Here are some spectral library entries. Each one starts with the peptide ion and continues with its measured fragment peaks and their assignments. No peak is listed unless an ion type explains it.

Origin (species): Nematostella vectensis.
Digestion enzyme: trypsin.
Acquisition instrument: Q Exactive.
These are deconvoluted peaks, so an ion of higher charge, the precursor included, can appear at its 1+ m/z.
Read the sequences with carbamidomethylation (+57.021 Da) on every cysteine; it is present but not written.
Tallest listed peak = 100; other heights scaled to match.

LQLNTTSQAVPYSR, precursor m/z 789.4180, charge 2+
175.1194,5 = y1
214.1550,2 = a2
216.0984,3 = internal NT
225.1234,12 = b2-NH3
242.1498,47 = b2
262.1503,2 = y2
268.1647,2 = internal AVP
329.1823,2 = internal LNT
355.2336,7 = b3
425.2139,2 = y3
505.2443,3 = y4-NH3
522.2667,100 = y4
621.3370,13 = y5
692.3723,9 = y6
820.4309,9 = y7
907.4604,22 = y8
1008.5109,24 = y9
1109.5535,17 = y10
1206.5776,5 = y11-NH3
1223.6053,31 = y11
1336.6820,36 = y12
How sure: confident

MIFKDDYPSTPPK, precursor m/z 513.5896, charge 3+
120.0811,28 = Imm-F
129.1023,84 = y1-H2O
130.0863,10 = y1-NH3
136.0758,82 = Imm-Y
147.1124,16 = y1
217.1369,96 = a2
244.1654,35 = y2
245.1317,20 = b2
341.2182,100 = y3
442.2645,12 = y4
506.2269,9 = internal FKDD
529.2958,15 = y5
626.3511,81 = y6
750.3413,17 = b6
1019.4704,18 = y9
How sure: confident

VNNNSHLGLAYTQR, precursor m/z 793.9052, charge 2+
110.0712,3 = Imm-H
175.1189,6 = y1
214.1191,5 = b2
229.0922,3 = internal NN
303.1770,2 = y2
328.1612,2 = b3
404.2247,5 = y3
442.2025,1 = b4
529.2353,2 = b5
567.2889,9 = y4
638.3214,15 = y5
648.2770,5 = b6-H2O
666.2964,7 = b6
762.3533,3 = b7-NH3
779.3815,8 = b7
808.4295,45 = y7
921.5151,25 = y8
949.4821,1 = b9
1058.5725,22 = y9
1145.6078,11 = y10
1259.6482,2 = y11
1356.6624,2 = y12-NH3
1373.6929,9 = y12
1470.7078,6 = y13-NH3
1487.7288,12 = y13
1586.8000,100 = prec
How sure: confident